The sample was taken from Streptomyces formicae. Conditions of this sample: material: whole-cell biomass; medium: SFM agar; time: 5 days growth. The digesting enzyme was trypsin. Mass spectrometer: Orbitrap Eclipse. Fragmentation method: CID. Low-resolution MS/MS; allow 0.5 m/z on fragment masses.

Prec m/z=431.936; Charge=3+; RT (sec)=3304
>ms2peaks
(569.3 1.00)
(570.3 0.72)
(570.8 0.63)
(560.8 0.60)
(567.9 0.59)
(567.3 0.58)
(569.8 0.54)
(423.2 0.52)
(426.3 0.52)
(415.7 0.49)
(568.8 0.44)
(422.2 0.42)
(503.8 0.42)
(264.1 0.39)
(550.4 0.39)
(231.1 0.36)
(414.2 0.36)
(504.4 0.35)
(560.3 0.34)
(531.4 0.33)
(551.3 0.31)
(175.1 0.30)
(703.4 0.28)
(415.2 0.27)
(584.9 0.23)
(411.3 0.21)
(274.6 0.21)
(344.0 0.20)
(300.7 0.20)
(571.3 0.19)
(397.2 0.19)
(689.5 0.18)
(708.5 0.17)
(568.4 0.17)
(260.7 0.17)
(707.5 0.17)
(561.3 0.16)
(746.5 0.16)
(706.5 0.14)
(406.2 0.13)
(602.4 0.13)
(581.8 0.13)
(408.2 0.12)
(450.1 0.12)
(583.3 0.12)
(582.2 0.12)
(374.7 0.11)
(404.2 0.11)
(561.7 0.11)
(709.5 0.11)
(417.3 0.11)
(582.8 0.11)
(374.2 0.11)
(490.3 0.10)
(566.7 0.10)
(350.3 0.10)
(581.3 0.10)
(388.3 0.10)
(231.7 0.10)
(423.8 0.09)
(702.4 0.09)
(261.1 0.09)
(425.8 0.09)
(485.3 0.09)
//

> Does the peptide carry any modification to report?
Yes, list a TMTpro tag on the N-terminus.

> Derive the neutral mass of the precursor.
1292.786 Da, calculated as (m/z − 1.00728) × 3.

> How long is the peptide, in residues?
8 residues.

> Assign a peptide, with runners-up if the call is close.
{"(+304.21)-RSPVYVLR": "90%"}

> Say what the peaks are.
175.1 is y1; 231.1 is b1^2; 417.3 is y7^2; 426.3 is parent-H2O^3; 503.8 is b6^2; 550.4 is y4; 560.8 is b7^2; 746.5 is y6